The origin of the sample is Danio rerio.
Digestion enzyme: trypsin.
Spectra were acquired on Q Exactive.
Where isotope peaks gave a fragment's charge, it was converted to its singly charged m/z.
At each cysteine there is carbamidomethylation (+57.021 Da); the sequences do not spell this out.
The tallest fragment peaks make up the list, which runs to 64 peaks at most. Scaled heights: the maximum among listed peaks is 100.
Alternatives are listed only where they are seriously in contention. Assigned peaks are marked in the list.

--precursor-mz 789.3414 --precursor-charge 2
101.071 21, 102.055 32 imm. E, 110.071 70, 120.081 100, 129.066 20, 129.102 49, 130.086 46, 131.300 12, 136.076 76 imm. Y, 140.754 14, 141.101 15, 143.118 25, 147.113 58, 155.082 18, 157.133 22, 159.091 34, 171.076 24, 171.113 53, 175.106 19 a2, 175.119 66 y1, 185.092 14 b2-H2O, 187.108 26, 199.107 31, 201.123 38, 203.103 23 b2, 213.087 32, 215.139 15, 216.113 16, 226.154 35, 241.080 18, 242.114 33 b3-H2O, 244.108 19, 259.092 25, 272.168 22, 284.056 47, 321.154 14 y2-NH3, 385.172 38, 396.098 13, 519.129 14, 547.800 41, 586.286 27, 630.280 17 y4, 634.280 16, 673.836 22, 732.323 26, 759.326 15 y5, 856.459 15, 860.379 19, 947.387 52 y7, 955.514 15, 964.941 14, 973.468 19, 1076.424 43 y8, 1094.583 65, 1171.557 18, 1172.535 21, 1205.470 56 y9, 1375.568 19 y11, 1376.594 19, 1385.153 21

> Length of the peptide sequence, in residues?
13 residues.

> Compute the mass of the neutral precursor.
The m/z less the proton mass (1.00728), all multiplied by 2, is 1576.668 Da.

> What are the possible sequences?
TTGLEEGMEYEYR
Posterior probability: 0.99
Also possible: -

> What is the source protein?
Titin isoform X1 (ttn.1, A0AC58GHJ4), residues 16727 to 16739.

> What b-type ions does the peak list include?
b2.

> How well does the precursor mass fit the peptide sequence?
Theoretical m/z 789.3430; mass error -2.1 ppm.